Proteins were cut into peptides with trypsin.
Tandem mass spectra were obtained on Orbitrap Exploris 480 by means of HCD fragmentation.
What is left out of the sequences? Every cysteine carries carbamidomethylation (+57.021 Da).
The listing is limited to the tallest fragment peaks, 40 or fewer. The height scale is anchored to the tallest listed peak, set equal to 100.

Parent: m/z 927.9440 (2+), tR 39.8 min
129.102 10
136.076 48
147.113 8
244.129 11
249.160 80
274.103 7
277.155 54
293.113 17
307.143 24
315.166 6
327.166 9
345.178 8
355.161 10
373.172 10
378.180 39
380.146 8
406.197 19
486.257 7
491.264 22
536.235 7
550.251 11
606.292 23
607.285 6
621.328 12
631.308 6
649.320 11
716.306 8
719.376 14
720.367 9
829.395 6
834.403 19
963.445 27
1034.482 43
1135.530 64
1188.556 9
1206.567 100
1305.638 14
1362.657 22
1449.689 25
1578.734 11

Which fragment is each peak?
m/z 129.102: y1-H2O
m/z 136.076: imm(Y)
m/z 147.113: y1
m/z 244.129: internal SGV
m/z 249.160: a2
m/z 274.103: internal ESG
m/z 277.155: b2
m/z 293.113: internal YE
m/z 307.143: y2
m/z 315.166: internal SGVA
m/z 373.172: internal ESGV
m/z 378.180: y3
m/z 380.146: internal YES
m/z 406.197: b3
m/z 491.264: y4
m/z 550.251: b5
m/z 606.292: y5
m/z 621.328: a6
m/z 631.308: b6-H2O
m/z 649.320: b6
m/z 719.376: y6
m/z 834.403: y7
m/z 963.445: y8
m/z 1034.482: y9
m/z 1135.530: y10
m/z 1188.556: y11-H2O
m/z 1206.567: y11
m/z 1305.638: y12
m/z 1362.657: y13
m/z 1449.689: y14
m/z 1578.734: y15

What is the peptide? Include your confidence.
  LYESGVATAEDIDLACK - almost certain

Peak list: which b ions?
b2, b3, b5 and b6.

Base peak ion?
It is y11 at m/z 1206.567: the last 11 residues (ATAEDIDLACK), charge 1+.